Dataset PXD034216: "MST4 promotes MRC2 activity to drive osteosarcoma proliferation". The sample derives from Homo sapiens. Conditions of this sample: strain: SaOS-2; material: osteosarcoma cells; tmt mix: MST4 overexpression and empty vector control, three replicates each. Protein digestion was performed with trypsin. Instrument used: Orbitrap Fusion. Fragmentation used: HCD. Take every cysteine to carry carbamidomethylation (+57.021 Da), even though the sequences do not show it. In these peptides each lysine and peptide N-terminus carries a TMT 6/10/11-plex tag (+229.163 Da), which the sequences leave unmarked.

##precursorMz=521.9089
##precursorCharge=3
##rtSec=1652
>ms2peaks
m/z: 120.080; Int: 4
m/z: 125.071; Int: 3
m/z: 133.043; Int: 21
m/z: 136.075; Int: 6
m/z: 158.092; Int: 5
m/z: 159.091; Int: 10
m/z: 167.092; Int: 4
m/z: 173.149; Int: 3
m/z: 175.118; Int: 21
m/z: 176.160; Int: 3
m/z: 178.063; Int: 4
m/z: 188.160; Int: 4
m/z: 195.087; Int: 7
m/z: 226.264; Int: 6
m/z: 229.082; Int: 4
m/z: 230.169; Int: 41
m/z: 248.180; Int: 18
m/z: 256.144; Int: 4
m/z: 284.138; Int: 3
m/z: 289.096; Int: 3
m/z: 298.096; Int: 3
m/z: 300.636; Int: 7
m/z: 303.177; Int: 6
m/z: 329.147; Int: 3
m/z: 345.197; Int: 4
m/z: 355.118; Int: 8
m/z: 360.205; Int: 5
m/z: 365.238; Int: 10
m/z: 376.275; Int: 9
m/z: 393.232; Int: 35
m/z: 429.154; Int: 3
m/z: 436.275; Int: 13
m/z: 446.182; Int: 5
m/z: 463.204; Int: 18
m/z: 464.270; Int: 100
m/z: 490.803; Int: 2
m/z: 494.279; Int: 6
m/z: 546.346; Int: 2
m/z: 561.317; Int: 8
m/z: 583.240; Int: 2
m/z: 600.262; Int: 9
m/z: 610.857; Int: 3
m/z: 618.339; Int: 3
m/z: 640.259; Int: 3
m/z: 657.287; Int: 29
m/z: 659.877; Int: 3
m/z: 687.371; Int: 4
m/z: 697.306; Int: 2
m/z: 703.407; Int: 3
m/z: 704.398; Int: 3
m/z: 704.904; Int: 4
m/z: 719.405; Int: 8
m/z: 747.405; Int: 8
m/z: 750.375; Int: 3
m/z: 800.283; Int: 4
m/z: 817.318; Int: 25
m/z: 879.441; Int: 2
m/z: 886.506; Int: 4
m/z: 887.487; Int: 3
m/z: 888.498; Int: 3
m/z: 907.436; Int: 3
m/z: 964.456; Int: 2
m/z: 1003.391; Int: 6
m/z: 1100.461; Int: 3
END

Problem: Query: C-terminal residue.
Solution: R = arginine.

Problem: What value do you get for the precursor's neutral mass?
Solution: Taking the proton mass 1.00728 off the m/z and then multiplying by 3 gives 1562.705 Da.

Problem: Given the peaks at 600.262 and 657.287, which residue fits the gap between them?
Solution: Spacing 57.025 -> glycine (G), residue mass 57.021.

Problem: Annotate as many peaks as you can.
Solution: 175.118 (y1 +R), 303.177 (y2 +Q), 463.204 (y3 +C), 600.262 (y4 +H), 300.636 (y4++), 657.287 (y5 +G), 329.147 (y5++), 817.318 (y6 +C), 1003.391 (y7 +W), 1100.461 (y8 +P), 393.232 (b1 +Y), 464.270 (b2 +A), 561.317 (b3 +P), 747.405 (b4 +W), 907.436 (b5 +C), 964.456 (b6 +G), 158.092 (y1-NH3), 446.182 (y3-NH3), 583.240 (y4-NH3), 640.259 (y5-NH3), 800.283 (y6-NH3), 365.238 (a1), 436.275 (a2), 719.405 (a4), 879.441 (a5), 167.092 (int GH-CO), 195.087 (int GH), 256.144 (int PW-CO), 284.138 (int PW), 289.096 (int CQ), 298.096 (int HC), 355.118 (int CGH), 133.043 (imm. C(cam)), 136.075 (imm. Y), 159.091 (imm. W), 230.169 (whole tag)

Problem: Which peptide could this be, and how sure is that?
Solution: YAPWCGHCQR
Estimated probability: 99%

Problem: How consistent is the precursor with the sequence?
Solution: Error -1.6 ppm vs. calculated m/z 521.9097.

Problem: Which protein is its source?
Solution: Protein disulfide-isomerase A6 (PDIA6, Q15084), residues 51 to 60.

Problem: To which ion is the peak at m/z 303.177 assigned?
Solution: The signal at m/z 303.177 is annotated y2: the last 2 residues (QR), charge 1+.

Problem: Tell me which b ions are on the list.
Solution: b1, b2, b3, b4, b5 and b6.